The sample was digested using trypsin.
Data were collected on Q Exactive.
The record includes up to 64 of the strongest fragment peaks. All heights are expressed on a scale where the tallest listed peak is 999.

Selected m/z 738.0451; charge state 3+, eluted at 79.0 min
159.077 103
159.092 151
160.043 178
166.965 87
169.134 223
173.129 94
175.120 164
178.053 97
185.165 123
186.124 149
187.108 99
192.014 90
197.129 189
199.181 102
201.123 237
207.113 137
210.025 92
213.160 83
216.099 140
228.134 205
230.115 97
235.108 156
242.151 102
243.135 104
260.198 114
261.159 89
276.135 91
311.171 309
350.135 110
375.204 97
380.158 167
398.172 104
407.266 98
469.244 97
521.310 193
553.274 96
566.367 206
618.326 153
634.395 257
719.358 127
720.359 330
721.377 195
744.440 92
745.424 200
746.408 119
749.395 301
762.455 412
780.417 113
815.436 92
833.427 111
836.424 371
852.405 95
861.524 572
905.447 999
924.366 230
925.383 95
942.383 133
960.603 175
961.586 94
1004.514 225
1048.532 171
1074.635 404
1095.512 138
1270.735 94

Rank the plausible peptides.
FSYVDADGSPVNVVQLNFLK (prob. 99%)

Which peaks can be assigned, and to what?
a_2+ (207.113) | b_2+ (235.108) | y_2+ (260.198) | y_4++ (261.159) | internal PVN (311.171) | internal LNF (375.204) | b_3-H2O+ (380.158) | b_3+ (398.172) | y_3+ (407.266) | y_4+ (521.310) | y_5+ (634.395) | y_6-NH3+ (745.424) | y_6+ (762.455) | y_7+ (861.524) | b_9+ (942.383) | y_9+ (1074.635)

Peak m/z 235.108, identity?
For m/z 235.108, the assignment is b_2+: the first 2 residues (FS), charge 1+.

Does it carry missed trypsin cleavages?
None.